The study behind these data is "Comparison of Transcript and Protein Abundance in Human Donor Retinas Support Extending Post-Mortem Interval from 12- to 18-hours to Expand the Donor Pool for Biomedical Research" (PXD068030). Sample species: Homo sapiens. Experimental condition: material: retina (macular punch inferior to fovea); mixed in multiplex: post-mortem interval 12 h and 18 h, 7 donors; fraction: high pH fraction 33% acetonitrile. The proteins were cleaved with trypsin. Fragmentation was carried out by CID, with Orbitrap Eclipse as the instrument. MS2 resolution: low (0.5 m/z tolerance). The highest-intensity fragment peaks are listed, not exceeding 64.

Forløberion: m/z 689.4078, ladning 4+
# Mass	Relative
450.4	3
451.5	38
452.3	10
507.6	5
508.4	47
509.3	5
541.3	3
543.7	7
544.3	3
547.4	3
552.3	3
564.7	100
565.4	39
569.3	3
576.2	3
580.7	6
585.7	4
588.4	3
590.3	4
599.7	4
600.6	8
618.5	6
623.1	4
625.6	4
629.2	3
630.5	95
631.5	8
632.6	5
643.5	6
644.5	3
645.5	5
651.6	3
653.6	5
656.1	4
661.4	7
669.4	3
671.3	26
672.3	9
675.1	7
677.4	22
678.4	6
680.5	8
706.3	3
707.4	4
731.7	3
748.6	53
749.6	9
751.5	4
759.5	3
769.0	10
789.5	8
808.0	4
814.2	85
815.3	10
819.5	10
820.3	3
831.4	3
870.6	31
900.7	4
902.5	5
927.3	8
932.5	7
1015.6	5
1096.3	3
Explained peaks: y1 +K[TMTpro] at 451.5 | y3 +LI at 677.4 | y10 2+ at 748.6 | y11 2+ +M at 814.2 | y12 2+ +L at 870.6 | b5 at 789.5 | b6 +L at 902.5 | b7 +L at 1015.6 | b7 2+ at 508.4 | b9 2+ +LM at 630.5 | y1 M+1 at 452.3 | y3 M+1 at 678.4
Best hit: [TMTpro]-NLAADLLLMIPDNELHLIK[TMTpro] (confidence 99%)
Modifications: a TMTpro tag on the N-terminus and a TMTpro tag on K19
Chemical formula: C113[13C]14H214N26[15N]4O34S
Theoretical neutral mass: 2753.6011 Da
Cleavages seen: 7 of 18
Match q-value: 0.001
Protein's organism: Homo sapiens
Neutral mass: 2753.602 Da
Order taken from the database: N1-D5, I10-H16